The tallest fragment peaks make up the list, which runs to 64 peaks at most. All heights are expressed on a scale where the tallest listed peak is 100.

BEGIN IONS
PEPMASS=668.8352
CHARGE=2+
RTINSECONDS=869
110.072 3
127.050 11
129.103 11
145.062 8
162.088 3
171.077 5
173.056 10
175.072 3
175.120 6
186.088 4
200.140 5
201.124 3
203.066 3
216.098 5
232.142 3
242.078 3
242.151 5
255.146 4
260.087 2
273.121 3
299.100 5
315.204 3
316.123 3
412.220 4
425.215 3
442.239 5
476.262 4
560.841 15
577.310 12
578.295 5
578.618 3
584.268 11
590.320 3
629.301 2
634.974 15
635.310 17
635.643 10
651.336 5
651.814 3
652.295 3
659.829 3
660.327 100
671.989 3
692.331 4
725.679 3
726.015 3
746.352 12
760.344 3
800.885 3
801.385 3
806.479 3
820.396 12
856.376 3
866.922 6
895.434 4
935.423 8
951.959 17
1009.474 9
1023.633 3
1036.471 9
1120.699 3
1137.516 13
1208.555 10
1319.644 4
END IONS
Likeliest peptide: KATTDGADTPFGR [90%]
Modified residues: none | Calculated mass: 1335.6419 Da | Backbone bonds with an ion: 10 of 12 | Residues whose order the peaks leave open: G6-A7, P10-F11
Peak annotations: 145.06 -> int. DG-CO, 173.06 -> int. DG, 175.12 -> y1, 200.14 -> b2, 232.14 -> y2, 476.26 -> y4, 577.31 -> y5, 659.83 -> precursor-H2O++, 692.33 -> y6, 746.35 -> y7-NH3, 760.34 -> b8, 820.40 -> y8, 935.42 -> y9, 1036.47 -> y10, 1137.52 -> y11, 1208.56 -> y12

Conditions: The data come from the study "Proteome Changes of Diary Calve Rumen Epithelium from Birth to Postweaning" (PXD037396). This sample is of Bos taurus origin. Rumen epithelium ground in liquid nitrogen, lysed in urea buffer, reduced, alkylated, acetone precipitated, trypsin digested and C18 desalted. Label-free nanoLC-MS/MS on a C18 column with a Q Exactive HF, data-dependent top-40 HCD. Sample conditions: strain: Holstein; material: rumen epithelium. Digestion enzyme: trypsin. Instrument = Q Exactive HF; fragmentation = HCD.